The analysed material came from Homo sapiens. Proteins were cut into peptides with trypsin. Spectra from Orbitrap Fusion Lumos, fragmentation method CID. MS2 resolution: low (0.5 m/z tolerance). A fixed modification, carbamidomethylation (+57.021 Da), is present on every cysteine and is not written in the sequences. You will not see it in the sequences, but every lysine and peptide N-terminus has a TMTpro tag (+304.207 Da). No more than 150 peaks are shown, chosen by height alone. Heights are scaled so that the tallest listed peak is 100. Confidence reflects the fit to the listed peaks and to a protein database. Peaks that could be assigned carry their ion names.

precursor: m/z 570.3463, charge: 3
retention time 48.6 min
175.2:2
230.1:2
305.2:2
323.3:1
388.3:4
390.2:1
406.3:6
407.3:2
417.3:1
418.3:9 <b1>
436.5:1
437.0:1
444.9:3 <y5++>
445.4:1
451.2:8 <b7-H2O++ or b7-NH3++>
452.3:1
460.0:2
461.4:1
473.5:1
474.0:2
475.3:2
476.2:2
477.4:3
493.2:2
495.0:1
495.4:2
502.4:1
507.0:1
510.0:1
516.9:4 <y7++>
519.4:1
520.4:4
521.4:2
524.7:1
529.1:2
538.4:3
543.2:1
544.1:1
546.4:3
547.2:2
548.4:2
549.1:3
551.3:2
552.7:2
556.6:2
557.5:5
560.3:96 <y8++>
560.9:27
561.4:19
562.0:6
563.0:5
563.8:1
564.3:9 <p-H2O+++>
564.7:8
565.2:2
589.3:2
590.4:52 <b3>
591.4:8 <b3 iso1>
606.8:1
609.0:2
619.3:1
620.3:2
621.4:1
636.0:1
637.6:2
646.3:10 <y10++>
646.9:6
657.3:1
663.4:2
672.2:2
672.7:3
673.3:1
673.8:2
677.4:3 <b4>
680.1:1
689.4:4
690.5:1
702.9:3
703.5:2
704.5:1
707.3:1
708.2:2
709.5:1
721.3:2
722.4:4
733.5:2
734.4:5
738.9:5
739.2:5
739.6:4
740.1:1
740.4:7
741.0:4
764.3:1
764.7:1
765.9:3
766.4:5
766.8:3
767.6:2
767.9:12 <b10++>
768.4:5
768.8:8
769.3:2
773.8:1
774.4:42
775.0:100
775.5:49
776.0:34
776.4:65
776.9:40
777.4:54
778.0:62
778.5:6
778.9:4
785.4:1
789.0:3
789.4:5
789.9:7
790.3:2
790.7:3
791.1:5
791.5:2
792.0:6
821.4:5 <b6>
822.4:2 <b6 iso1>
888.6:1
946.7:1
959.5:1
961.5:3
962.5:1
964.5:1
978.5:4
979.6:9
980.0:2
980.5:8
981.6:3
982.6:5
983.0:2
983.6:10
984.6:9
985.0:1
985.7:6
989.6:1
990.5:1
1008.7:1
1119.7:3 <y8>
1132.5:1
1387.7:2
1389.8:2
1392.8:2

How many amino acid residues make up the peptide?
11 residues in total.

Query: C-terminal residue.
That is arginine (R).

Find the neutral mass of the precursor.
1708.017 Da; that is (m/z − 1.00728) times 3.

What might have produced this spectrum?
LGDSSGPALKR
Conf.: 85%

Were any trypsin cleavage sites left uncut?
1, after K10.

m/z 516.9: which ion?
The signal at m/z 516.9 is annotated y7++: the last 7 residues (SGPALKR), charge 2+.